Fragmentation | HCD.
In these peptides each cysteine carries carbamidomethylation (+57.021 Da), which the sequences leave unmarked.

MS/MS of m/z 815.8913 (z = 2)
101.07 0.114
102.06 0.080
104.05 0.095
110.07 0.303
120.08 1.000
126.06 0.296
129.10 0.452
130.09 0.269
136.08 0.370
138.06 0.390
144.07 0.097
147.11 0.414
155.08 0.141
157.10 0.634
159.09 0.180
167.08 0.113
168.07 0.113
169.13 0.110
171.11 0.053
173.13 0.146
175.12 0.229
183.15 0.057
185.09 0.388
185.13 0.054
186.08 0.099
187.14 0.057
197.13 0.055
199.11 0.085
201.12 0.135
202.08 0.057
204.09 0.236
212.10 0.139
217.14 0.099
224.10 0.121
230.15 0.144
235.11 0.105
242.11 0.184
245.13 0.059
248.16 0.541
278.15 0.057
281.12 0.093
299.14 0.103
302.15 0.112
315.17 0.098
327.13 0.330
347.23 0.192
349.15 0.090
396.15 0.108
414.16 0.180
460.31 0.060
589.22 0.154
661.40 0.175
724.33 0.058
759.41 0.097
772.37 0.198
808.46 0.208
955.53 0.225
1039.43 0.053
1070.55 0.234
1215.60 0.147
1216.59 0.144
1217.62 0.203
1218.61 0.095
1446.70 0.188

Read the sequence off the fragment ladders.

Given a precursor m/z of 815.8913 and a charge of 2+, the neutral mass equals 1629.768 Da.

Start at 19.018 (water plus a proton) and follow the y series from the C-terminus:
y1 147.11: +128.09 = K
y2 248.16: +101.05 = T
y3 347.23: +99.07 = V
y4 460.31: +113.08 = L/I
y6 661.40: +201.09 = a gap consistent with N + S
y7 808.46: +147.06 = F
y8 955.53: +147.07 = F
y9 1070.55: +115.02 = D
y10 1217.62: +147.07 = F
y? 1446.70: +229.08 = a gap consistent with D + N
From: last y ion; to: whole peptide (MH+); difference: 184.08 = a gap consistent with P + S

With a proton (1.007) as the starting point, the b ladder from the N-terminus reads:
b2 185.09: +184.08 = a gap consistent with P + S
b3 242.11: +57.02 = G
b4 299.14: +57.03 = G
b5 414.16: +115.02 = D

Reading, N- to C-terminus: [gap 184.08]GGDFDFF[gap 201.09]LVTK (unresolved stretches are given as masses). Leu and Ile weigh the same, so both are written L.

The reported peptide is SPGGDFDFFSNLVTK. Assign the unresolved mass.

184.08 Da is SP, whose residues add up to 184.085.
201.09 Da is SN, whose residues add up to 201.075.
The peptide's calculated mass is 1629.767 Da.

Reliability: firm, 99%
Fragment annotation:
120.08 → imm(F)
129.10 → y1-H2O
130.09 → y1-NH3
147.11 → y1
155.08 → internal PG
157.10 → a2
167.08 → b2-H2O
173.13 → internal VT-CO
185.09 → b2
201.12 → internal VT
202.08 → internal SN
212.10 → internal PGG
224.10 → b3-H2O
230.15 → y2-H2O
235.11 → internal FS
242.11 → b3
248.16 → y2
281.12 → b4-H2O
299.14 → b4
315.17 → internal SNL
327.13 → internal PGGD
347.23 → y3
349.15 → internal FSN
396.15 → b5-H2O
414.16 → b5
460.31 → y4
589.22 → internal PGGDFD
661.40 → y6
772.37 → y14 2+
808.46 → y7
955.53 → y8
1039.43 → b10-H2O
1070.55 → y9
1217.62 → y10
1446.70 → y13